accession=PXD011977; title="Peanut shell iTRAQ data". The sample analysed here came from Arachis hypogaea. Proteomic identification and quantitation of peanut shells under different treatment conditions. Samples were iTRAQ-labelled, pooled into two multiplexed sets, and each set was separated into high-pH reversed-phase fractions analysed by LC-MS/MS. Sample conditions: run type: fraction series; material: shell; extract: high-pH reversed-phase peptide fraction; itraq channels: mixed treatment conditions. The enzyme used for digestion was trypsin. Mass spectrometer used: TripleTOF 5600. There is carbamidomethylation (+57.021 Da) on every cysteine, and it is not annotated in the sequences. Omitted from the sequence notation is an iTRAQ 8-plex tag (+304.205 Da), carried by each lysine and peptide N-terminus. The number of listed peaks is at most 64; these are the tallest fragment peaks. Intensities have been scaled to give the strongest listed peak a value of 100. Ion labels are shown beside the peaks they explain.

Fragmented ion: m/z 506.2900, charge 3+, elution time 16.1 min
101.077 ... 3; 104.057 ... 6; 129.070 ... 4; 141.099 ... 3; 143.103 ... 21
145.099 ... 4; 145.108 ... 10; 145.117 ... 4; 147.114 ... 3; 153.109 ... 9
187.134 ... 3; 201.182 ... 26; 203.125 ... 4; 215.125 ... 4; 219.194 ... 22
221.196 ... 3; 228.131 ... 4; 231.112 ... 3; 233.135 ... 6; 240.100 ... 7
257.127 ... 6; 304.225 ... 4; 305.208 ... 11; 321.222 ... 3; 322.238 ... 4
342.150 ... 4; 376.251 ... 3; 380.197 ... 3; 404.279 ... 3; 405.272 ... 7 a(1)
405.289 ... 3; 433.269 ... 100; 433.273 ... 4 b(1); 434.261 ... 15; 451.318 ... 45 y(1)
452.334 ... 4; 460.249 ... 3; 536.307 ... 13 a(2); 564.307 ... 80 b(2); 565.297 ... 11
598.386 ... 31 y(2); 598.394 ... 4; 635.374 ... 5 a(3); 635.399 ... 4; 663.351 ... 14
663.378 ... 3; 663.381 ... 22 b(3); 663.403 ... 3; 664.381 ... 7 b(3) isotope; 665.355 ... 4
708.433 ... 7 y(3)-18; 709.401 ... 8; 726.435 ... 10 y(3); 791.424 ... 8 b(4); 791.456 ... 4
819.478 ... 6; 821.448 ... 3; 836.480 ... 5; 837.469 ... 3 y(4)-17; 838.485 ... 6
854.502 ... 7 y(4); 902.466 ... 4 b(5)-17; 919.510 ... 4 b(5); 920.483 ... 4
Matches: {"QMVQQFK": "99%"}
Mods: only the fixed ones
Mass error: -13.9 ppm
Cleavages seen: 6 of 6
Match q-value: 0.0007